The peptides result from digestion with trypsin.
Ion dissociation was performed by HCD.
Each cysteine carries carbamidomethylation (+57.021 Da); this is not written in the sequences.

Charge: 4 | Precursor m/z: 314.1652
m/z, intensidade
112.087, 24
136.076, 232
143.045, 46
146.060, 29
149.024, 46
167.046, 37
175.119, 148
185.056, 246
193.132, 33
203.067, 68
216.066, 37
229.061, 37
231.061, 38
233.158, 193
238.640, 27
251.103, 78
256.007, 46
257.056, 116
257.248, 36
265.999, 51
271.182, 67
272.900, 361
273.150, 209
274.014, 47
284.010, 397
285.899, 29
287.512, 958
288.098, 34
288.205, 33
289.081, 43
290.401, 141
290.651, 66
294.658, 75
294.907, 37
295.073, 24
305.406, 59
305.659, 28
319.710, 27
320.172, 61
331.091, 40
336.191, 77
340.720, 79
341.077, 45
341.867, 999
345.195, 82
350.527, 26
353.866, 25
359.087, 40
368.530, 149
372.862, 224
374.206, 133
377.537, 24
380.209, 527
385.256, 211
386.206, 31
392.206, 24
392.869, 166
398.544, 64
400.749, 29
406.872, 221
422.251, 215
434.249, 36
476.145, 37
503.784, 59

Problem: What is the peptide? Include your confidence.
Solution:
  DDYYRRPLR (99%)

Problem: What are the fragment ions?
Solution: {"immonium R-NH3": 112.087, "immonium Y": 136.076, "y(1)": 175.119, "y(3)++": 193.132, "a(2)": 203.067, "b(2)": 231.061, "y(5)+++": 233.158, "y(4)++": 271.182, "y(6)+++": 287.512, "y(2)": 288.205, "internal YR": 320.172, "y(5)-NH3++": 340.720, "y(7)+++": 341.867, "y(8)+++": 380.209, "y(3)": 385.256, "y(6)-NH3++": 422.251, "y(7)-NH3++": 503.784}

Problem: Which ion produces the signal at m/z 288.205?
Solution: What appears at m/z 288.205 is y(2), namely the last 2 residues (LR), charge 1+.

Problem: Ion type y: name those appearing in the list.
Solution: y1, y2, y3, y4, y5, y6, y7 and y8.

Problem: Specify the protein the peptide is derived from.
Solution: Cystatin-SN (CST1, P01037), residues 61 to 69.

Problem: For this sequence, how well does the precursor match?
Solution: The theoretical value, m/z 314.1651, yields a relative error of +0.3 ppm.